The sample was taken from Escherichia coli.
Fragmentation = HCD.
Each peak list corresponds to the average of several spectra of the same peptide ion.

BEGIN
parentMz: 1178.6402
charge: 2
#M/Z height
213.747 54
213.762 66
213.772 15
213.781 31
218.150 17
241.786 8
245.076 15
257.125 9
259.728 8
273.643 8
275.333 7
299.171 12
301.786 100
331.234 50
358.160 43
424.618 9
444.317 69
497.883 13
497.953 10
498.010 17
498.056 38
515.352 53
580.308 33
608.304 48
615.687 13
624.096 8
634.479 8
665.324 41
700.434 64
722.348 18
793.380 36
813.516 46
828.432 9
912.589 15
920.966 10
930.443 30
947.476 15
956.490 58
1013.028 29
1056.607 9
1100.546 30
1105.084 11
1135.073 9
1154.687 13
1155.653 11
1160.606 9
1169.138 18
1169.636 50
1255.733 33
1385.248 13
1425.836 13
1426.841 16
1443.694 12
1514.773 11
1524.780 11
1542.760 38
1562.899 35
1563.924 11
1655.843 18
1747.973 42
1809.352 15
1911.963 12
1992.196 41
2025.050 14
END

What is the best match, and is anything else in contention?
{"EDLLHGGAHK(+43.01)TNQVLGQALLAK": "98%"}

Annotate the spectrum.
218.15  y2
331.23  y3
444.32  y4
515.35  y5
700.43  y7
813.52  y8
912.59  y9
1154.69  y11
1255.73  y12
1426.84  y13
1056.61  y20^2
245.08  b2
358.16  b3
608.30  b5
665.32  b6
722.35  b7
793.38  b8
930.44  b9
580.31  a5
1169.64  prec-H2O^2
257.13  int(GQA)
299.17  int(LGQ)

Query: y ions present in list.
y2, y3, y4, y5, y7, y8, y9, y11, y12, y13 and y20.

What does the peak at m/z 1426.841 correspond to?
m/z 1426.841 corresponds to y13, i.e. the last 13 residues (KTNQVLGQALLAK), charge 1+.

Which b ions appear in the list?
b2, b3, b5, b6, b7, b8 and b9.